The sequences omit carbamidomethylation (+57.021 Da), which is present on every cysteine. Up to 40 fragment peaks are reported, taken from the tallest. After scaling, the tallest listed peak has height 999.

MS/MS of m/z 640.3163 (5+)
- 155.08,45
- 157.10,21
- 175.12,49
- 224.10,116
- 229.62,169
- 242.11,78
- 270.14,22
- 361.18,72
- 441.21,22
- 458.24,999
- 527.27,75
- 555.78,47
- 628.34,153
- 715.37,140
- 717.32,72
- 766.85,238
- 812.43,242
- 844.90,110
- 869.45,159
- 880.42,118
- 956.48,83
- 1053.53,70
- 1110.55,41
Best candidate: GPSGPP[Oxidation]GPDGNKGEP[Oxidation]GVVGAVGTAGPSGPSGLPGER, 30%
Measured neutral mass: 3196.545 Da
Fragment annotation:
- 155.08,45 b2+
- 157.10,21 GV internal
- 175.12,49 y1+
- 224.10,116 b3-H2O+
- 229.62,169 y4++
- 242.11,78 b3+
- 270.14,22 P[Oxidation]GV internal
- 361.18,72 y3+
- 441.21,22 y4-NH3+
- 458.24,999 y4+
- 527.27,75 y11++
- 555.78,47 y12++
- 628.34,153 y6+
- 715.37,140 y7+
- 717.32,72 b16++
- 766.85,238 b17++
- 812.43,242 y8+
- 844.90,110 b19++
- 869.45,159 y9+
- 880.42,118 b20++
- 956.48,83 y10+
- 1053.53,70 y11+
- 1110.55,41 y12+

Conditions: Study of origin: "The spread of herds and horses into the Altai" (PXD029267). The biological material was derived from Homo sapiens. Conditions of this sample: material: dental calculus (ancient). The enzyme used for digestion was trypsin. Data were collected on Q Exactive HF.